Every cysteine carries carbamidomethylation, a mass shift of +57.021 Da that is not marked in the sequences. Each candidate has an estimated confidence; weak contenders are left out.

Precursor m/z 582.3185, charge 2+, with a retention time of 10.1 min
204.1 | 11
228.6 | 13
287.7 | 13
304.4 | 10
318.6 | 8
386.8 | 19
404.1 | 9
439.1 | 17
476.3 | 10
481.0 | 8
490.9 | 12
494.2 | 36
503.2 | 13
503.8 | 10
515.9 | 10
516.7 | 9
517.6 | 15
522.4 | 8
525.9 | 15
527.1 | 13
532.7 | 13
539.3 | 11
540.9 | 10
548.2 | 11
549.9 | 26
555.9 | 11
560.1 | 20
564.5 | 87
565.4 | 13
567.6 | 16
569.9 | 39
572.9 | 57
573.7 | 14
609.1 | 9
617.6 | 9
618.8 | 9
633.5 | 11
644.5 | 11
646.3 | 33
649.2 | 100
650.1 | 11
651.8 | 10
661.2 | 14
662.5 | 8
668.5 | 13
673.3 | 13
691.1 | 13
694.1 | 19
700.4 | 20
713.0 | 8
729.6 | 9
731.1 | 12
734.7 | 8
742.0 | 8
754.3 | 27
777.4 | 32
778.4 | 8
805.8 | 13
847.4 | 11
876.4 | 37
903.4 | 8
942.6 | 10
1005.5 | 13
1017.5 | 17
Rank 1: SAEVKASSSLGK
Estimated confidence: almost certain
PTMs: none
Elemental formula: C48H86N14O19
Calculated monoisotopic mass: 1162.6194 Da
Error: +2.6 ppm
Backbone bonds with an ion: 9 of 11
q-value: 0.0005
Organism: Trichococcus patagoniensis
Peaks accounted for:
ion	m/z
y2	204.1
y4	404.1
b10^2+	481.0
y10^2+	503.2
parent-H2O^2+	572.9
y7	649.2
y7 M+1	650.1
b7	673.3
y8	777.4
y8 M+1	778.4
b9	847.4
y9	876.4
y10	1005.5
b11	1017.5

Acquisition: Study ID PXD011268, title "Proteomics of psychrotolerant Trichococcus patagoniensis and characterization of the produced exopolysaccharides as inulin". Species sampled: Trichococcus patagoniensis. Digestion protease: trypsin. MS/MS on LTQ Orbitrap, fragmentation by CID. Low-resolution MS/MS; allow 0.5 m/z on fragment masses.